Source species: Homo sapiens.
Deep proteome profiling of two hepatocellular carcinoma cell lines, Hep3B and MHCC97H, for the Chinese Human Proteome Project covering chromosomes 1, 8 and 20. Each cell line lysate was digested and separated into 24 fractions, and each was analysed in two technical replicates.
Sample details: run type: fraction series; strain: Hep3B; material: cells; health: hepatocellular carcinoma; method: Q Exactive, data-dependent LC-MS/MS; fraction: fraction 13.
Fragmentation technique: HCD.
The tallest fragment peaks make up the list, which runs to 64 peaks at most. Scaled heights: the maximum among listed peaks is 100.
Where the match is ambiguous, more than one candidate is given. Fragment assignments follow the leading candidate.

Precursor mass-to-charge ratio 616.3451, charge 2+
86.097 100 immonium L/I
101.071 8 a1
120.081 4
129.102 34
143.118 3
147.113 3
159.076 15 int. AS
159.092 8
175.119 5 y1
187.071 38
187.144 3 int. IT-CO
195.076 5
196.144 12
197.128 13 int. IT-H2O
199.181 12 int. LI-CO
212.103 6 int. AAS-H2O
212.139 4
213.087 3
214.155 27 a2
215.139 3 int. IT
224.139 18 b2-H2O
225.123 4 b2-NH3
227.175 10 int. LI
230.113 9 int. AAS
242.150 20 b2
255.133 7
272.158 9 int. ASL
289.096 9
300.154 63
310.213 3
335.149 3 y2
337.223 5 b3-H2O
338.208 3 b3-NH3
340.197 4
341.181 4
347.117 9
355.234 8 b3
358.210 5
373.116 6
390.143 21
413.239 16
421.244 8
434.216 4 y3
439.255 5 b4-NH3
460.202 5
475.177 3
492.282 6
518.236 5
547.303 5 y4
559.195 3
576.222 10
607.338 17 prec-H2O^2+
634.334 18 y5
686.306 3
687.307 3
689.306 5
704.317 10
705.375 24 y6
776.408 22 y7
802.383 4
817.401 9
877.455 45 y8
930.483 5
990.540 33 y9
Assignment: QLITAASLVC(+57.02)R (99%)
PTMs: carbamidomethylation on C10
Theoretical neutral mass: 1230.6754 Da
Precursor error: +0.2 ppm
Matched intensity: 57%
Species: Homo sapiens
Order not shown by the fragments: Q1-L2